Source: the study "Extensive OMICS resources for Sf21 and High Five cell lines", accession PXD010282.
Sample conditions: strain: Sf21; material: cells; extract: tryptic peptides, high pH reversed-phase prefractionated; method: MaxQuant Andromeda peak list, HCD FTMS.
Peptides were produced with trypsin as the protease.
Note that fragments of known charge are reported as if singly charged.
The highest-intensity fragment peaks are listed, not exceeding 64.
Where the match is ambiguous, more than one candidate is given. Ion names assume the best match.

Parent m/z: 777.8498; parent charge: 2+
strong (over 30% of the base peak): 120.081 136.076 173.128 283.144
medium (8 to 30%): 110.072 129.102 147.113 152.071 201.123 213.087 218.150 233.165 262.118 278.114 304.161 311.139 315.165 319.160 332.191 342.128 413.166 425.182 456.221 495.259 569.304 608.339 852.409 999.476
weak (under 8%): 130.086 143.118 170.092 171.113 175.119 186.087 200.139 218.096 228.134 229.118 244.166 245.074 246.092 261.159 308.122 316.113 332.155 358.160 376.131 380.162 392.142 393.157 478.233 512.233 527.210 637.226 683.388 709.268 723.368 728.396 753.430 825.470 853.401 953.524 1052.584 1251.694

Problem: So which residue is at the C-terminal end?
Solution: Lysine, symbol K.

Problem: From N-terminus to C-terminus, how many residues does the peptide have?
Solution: Length: 12 residues.

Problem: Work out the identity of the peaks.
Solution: 147.113 is y1, 218.150 is y2, 332.191 is y3, 495.259 is y4, 608.339 is y5, 723.368 is y6, 852.409 is y7, 999.476 is y8, 311.139 is b2, 425.182 is b3, 129.102 is y1-H2O, 130.086 is y1-NH3, 200.139 is y2-H2O, 201.123 is y2-NH3, 315.165 is y3-NH3, 478.233 is y4-NH3, 283.144 is a2, 186.087 is internal-NA, 218.096 is internal-NM-CO, 229.118 is internal-DI, 245.074 is internal-ED, 246.092 is internal-NM, 262.118 is internal-FN, 278.114 is internal-YN, 358.160 is internal-EDI, 393.157 is internal-FNM, 120.081 is imm F, 136.076 is imm Y

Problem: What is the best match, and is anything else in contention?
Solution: YFNMFEDIYNAK (0.99)

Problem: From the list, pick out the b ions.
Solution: b2 and b3.

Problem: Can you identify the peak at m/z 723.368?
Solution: That peak, m/z 723.368, is y6: the last 6 residues (DIYNAK), charge 1+.

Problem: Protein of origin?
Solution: Uncharacterized protein LOC118280646 isoform X1 (LOC118280646, A0A9R0DXE5, Spodoptera frugiperda), residues 740 to 751 (not unique: other genes encoding it, 1).